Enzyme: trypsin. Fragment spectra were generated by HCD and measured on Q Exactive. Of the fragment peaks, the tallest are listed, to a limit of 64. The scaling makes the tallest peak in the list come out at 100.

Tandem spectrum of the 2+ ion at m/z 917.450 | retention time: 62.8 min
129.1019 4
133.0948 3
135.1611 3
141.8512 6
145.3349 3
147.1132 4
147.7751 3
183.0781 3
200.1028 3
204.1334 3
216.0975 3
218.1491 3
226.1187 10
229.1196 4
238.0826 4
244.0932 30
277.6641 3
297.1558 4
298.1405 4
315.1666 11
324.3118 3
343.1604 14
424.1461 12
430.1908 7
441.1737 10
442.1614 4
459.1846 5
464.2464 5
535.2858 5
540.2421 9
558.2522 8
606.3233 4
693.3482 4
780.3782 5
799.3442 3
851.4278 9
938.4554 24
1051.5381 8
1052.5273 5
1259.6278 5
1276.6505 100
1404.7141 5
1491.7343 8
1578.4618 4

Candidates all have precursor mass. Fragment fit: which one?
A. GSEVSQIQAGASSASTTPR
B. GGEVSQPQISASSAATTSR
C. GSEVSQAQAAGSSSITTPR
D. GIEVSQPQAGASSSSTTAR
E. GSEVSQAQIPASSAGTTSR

The answer is GGEVSQPQISASSAATTSR, option B. Number of matched b and y ions: 0 for A, 15 for B, 0 for C, 1 for D and 1 for E.

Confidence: high
Peak annotations: {"216.0975": "a3", "226.1187": "int QP", "229.1196": "int EV", "244.0932": "b3", "315.1666": "a4", "343.1604": "b4", "430.1908": "b5", "464.2464": "y4", "535.2858": "y5", "540.2421": "b6-H2O", "558.2522": "b6", "606.3233": "y6", "693.3482": "y7", "780.3782": "y8", "851.4278": "y9", "938.4554": "y10", "1051.5381": "y11", "1259.6278": "y13-NH3", "1276.6505": "y13", "1404.7141": "y14", "1491.7343": "y15"}